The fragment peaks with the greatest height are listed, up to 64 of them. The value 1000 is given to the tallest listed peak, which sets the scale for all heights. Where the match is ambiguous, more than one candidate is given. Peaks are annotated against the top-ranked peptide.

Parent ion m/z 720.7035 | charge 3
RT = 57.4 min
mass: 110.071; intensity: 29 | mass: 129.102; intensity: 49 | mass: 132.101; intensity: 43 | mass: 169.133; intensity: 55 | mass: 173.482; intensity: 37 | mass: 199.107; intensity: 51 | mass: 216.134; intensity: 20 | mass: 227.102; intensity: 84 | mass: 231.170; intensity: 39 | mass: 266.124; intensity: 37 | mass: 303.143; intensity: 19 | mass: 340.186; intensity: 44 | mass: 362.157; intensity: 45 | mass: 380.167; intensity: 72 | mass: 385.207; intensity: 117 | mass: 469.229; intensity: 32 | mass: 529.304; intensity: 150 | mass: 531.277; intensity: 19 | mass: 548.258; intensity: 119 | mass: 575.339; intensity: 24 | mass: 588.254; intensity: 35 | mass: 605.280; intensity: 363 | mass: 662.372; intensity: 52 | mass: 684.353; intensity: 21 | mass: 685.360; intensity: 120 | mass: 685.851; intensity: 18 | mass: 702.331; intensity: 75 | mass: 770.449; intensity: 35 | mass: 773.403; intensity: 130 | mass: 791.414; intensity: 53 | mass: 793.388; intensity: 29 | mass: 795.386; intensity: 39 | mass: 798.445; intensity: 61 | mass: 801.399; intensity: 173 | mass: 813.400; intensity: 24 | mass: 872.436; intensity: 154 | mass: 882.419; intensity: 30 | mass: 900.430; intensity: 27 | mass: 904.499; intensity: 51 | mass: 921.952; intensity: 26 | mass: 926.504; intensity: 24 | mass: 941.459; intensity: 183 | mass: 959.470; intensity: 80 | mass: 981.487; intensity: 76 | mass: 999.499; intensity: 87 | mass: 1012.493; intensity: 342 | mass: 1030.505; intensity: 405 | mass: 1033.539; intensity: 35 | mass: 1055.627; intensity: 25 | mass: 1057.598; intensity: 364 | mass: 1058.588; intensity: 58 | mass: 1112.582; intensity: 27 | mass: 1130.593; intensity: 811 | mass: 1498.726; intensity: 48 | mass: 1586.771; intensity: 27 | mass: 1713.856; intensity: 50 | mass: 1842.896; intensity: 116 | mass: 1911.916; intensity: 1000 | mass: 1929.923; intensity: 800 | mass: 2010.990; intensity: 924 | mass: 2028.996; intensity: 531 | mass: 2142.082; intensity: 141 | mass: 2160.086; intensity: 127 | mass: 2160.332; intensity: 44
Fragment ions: 132.101 y1; 231.170 y2; 575.339 y5; 662.372 y6; 791.414 y7; 904.499 y8; 1033.539 y9; 1130.593 y10; 266.124 b2; 380.167 b3; 548.258 b5; 605.280 b6; 303.143 b6++; 702.331 b7; 801.399 b8; 872.436 b9; 959.470 b10; 1030.505 b11; 1498.726 b15; 793.388 b16++; 1713.856 b17; 1842.896 b18; 921.952 b18++; 1929.923 b19; 2028.996 b20; 773.403 y7-H2O; 1112.582 y10-H2O; 362.157 b3-H2O; 588.254 b6-NH3; 941.459 b10-H2O; 1012.493 b11-H2O; 1911.916 b19-H2O; 2010.990 b20-H2O; 2160.086 prec; 199.107 int(PE-CO); 216.134 int(SK); 227.102 int(PE); 340.186 int(PEL); 469.229 int(PELE); 684.353 int(PELESK); 110.071 imm. H
Best hit: HQNPAGPVASAPELESKESVL
How sure: 99%
PTMs: none; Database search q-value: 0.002; From protein: Neutral amino acid transporter A (SLC1A4, P43007); Protein positions: 512-532; Precursor neutral mass: 2159.089 Da; Residues the ladder does not order: H1-Q2, P4-A5

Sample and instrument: Sample species: Homo sapiens. Enzyme field: none; sample not digested. Analysis was carried out on Orbitrap Fusion.